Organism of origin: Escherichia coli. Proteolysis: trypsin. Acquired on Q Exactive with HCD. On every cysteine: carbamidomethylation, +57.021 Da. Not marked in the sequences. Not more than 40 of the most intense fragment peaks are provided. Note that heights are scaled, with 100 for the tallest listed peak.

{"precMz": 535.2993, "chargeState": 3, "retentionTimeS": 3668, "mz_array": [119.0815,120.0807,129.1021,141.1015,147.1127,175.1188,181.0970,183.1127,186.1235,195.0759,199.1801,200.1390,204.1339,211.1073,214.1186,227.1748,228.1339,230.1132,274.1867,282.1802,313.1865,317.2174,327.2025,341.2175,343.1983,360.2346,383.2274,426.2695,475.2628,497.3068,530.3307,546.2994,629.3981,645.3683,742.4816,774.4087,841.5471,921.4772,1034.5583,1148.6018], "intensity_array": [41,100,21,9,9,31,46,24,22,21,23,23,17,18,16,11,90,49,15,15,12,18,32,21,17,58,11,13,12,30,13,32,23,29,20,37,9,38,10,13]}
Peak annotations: {"immonium F": 120.08, "y1": 175.12, "int GK": 186.12, "int LI-CO": 199.18, "int LI": 227.17, "b2": 230.11, "int LIN": 341.22, "b3": 343.20, "y3": 360.23, "y4": 475.26, "y5": 546.30, "y6": 645.37, "y7": 774.41, "y8": 921.48, "y9": 1034.56, "y10": 1148.60}
Call: TQLINLFEVADGKR
Reliability: 99%
Modifications: none; Elemental formula: C71H118N20O22; Calculated monoisotopic mass: 1602.8730 Da; Bond coverage: 11 of 13; From protein: Probable GTP-binding protein EngB (engB, Q8X8H0); Protein positions: 62-75
Likely interfering peptide: LNVLVNVLGK (2+, m/z 534.84): y1 147.11, y2 204.13, b2 228.13, y3 317.22, b3 327.20, y5 530.33, y6 629.40, y7 742.48, y8 841.55